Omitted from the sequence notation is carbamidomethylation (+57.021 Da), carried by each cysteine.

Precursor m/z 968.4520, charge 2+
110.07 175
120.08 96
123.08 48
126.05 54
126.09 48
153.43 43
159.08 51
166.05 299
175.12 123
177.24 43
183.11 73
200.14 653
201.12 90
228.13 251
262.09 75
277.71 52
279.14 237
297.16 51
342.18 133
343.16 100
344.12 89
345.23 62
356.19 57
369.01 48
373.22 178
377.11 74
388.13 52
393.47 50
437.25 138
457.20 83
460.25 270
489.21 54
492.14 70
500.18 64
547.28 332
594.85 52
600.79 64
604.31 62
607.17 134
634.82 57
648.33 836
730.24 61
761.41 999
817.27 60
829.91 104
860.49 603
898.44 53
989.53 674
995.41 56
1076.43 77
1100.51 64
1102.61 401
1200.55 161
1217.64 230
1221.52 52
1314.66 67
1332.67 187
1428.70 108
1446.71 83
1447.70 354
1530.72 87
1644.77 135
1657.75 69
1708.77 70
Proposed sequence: NINM[+15.9949]DN[+0.9840]DLEVLTSSPTR [98%]
Chemical formula: C78H130N22O33S | Monoisotopic mass: 1934.8891 Da | Error: +0.2 ppm | Intensity explained: 69% | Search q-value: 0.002 | Source protein: Ubiquitin carboxyl-terminal hydrolase 16 (USP16, Q9Y5T5) | Taxon: Homo sapiens
What each peak is: 175.12: y1 | 200.14: a2 | 228.13: b2 | 262.09: int(NM[+15.9949]) | 342.18: b3 | 356.19: y3-NH3 | 373.22: y3 | 377.11: int(NM[+15.9949]D) | 460.25: y4 | 489.21: b4 | 492.14: int(NM[+15.9949]DN[+0.9840]) | 547.28: y5 | 648.33: y6 | 761.41: y7 | 817.27: b7-NH3 | 860.49: y8 | 989.53: y9 | 1076.43: b9 | 1102.61: y10 | 1217.64: y11 | 1314.66: y12-H2O | 1332.67: y12 | 1447.70: y13 | 1530.72: y14-CH4SO | 1644.77: y15-CH4SO | 1708.77: y15

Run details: Species sampled: Homo sapiens. Recorded for this sample: strain: HEK293T; material: cell lysate pulldown; extract: neutravidin affinity pulldown. The peptides come from proteins digested with trypsin. Run on Orbitrap Exploris 480. Multiply charged fragments may be listed at their singly charged m/z, since the data were charge-deconvoluted.